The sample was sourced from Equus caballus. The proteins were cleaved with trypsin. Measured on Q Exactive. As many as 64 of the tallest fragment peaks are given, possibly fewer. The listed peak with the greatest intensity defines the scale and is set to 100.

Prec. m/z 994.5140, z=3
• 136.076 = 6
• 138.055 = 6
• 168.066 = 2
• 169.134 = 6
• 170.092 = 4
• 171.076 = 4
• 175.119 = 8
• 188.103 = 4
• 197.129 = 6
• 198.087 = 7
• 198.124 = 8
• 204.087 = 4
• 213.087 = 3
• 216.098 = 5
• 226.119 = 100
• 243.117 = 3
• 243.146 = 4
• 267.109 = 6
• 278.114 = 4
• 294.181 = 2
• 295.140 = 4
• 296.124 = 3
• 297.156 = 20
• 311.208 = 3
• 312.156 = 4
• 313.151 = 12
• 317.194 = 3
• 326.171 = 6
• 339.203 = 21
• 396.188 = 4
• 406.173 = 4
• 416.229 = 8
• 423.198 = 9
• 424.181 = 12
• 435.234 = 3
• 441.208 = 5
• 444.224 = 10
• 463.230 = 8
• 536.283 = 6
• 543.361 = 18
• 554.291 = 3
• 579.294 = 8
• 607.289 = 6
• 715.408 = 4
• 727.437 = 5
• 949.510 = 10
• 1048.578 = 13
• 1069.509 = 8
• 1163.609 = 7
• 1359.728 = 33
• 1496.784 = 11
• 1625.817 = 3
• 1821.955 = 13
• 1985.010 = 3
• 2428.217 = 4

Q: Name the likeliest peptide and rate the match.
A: QSPQLPQAFYPVEHPVDVSFGDILAAR
Estimated probability: 0.99

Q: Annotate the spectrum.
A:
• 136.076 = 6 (Imm-Y)
• 138.055 = 6 (none)
• 168.066 = 2 (none)
• 169.134 = 6 (PV-CO internal)
• 170.092 = 4 (none)
• 171.076 = 4 (none)
• 175.119 = 8 (y1)
• 188.103 = 4 (a2)
• 197.129 = 6 (PV internal)
• 198.087 = 7 (b2-H2O)
• 198.124 = 8 (PQ-CO internal)
• 204.087 = 4 (none)
• 213.087 = 3 (none)
• 216.098 = 5 (b2)
• 226.119 = 100 (PQ internal)
• 243.117 = 3 (none)
• 243.146 = 4 (none)
• 267.109 = 6 (EH internal)
• 278.114 = 4 (none)
• 294.181 = 2 (none)
• 295.140 = 4 (b3-H2O)
• 296.124 = 3 (b3-NH3)
• 297.156 = 20 (PQA internal)
• 311.208 = 3 (none)
• 312.156 = 4 (PVD internal)
• 313.151 = 12 (b3)
• 317.194 = 3 (y3)
• 326.171 = 6 (PVE internal)
• 339.203 = 21 (PQL internal)
• 396.188 = 4 (none)
• 406.173 = 4 (none)
• 416.229 = 8 (none)
• 423.198 = 9 (b4-H2O)
• 424.181 = 12 (b4-NH3)
• 435.234 = 3 (none)
• 441.208 = 5 (b4)
• 444.224 = 10 (PQAF internal)
• 463.230 = 8 (PVEH internal)
• 536.283 = 6 (b5-H2O)
• 543.361 = 18 (y5)
• 554.291 = 3 (b5)
• 579.294 = 8 (none)
• 607.289 = 6 (PQAFY internal)
• 715.408 = 4 (y7)
• 727.437 = 5 (none)
• 949.510 = 10 (y9)
• 1048.578 = 13 (y10)
• 1069.509 = 8 (none)
• 1163.609 = 7 (y11)
• 1359.728 = 33 (y13)
• 1496.784 = 11 (y14)
• 1625.817 = 3 (y15)
• 1821.955 = 13 (y17)
• 1985.010 = 3 (y18)
• 2428.217 = 4 (y22)

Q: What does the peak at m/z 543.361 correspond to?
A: m/z: 543.361 | Ion: y5 | Description: the last 5 residues (ILAAR), charge 1+

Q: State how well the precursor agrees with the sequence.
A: Expected m/z 994.5100; deviation +4.0 ppm.

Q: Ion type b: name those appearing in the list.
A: b2, b3, b4 and b5.

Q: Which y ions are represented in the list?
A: y1, y3, y5, y7, y9, y10, y11, y13, y14, y15, y17, y18 and y22.